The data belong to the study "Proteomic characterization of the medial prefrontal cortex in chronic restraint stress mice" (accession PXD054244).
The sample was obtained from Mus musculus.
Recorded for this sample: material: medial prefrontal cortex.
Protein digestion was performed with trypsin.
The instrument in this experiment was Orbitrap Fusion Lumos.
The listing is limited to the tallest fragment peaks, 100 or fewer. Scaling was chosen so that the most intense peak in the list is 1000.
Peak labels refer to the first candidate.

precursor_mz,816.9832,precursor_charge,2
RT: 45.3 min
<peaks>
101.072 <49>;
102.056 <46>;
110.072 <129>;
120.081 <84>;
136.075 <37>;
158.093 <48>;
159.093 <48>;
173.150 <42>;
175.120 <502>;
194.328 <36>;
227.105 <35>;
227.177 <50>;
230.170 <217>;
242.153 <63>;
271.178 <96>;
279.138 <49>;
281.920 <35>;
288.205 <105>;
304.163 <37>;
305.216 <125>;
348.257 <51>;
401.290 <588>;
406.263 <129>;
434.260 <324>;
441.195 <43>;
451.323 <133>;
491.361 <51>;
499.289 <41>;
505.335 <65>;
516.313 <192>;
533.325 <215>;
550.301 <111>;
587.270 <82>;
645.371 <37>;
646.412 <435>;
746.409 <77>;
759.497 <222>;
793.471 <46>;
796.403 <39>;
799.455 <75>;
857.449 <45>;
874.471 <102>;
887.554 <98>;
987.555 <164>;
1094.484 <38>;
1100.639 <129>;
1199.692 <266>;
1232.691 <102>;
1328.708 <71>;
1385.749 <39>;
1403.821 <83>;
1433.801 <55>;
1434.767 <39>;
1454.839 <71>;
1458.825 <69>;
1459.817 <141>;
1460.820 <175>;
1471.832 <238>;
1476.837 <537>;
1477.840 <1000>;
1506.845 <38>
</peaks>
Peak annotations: Imm-Q 101.072, Imm-E 102.056, y_1-NH3 158.093, y_1 175.120, int II 227.177, int IQ 242.153, y_2-NH3 271.178, y_2 288.205, intact tag 305.216, y_3 401.290, a_1 406.263, b_1 434.260, y_4-NH3 499.289, a_2 505.335, y_4 516.313, b_2 533.325, y_5 645.371, b_3 646.412, y_6 746.409, b_4 759.497, y_7-NH3 857.449, y_7 874.471, b_5 887.554, y_8 987.555, y_9 1100.639, y_10 1199.692, b_8 1232.691, b_10 1458.825
Potential peptides:
* [TMTpro]-EVIIQTEDIIR - 99%
Modifications: a TMTpro tag on the N-terminus
Precursor mass error: +6.1 ppm
Cleavages seen: 10 of 10
From protein: Exocyst complex component 6 (Exoc6, Q8R313)
Location: 105-115
Species: Mus musculus
Order taken from the database: none